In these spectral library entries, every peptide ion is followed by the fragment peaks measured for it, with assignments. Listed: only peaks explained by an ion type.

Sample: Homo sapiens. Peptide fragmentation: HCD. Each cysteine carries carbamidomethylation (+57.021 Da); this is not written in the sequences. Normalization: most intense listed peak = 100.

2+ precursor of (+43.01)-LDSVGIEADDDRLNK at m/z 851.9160
1245.61;100 (y11) | 341.15;86 (b3-H2O) | 359.16;67 (b3) | 1075.50;65 (y9) | 272.12;58 (b2) |
946.46;45 (y8) | 129.10;42 (a1) | 157.10;39 (b1) | 440.21;35 (b4-H2O) | 645.37;33 (y5) |
515.25;32 (b5) | 760.39;23 (y6) | 331.16;21 (a3) | 1188.59;20 (y10) | 530.34;20 (y4) |
875.43;19 (y7) | 1057.49;18 (y9-H2O) | 244.13;17 (a2) | 147.11;14 (y1) | 458.23;14 (b4) |
261.16;12 (y2) | 130.09;12 (y1-NH3) | 228.13;10 (internal LN) | 243.13;9 (internal IE)
Confidence in the match: almost certain

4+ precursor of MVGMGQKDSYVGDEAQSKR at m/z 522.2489
203.12;100 (a2) | 136.08;72 (immonium Y) | 890.43;67 (y8) | 104.05;49 (immonium M) | 175.12;43 (y1) |
589.34;35 (y5) | 718.39;31 (y6) | 390.25;28 (y3) | 518.30;27 (y4) | 445.72;17 (y8++) |
833.41;16 (y7) | 102.06;16 (immonium E) | 350.69;15 (y6-H2O++) | 989.50;14 (y9) | 231.12;14 (b2) |
101.07;11 (immonium Q) | 495.25;9 (y9++)
Confidence in the match: almost certain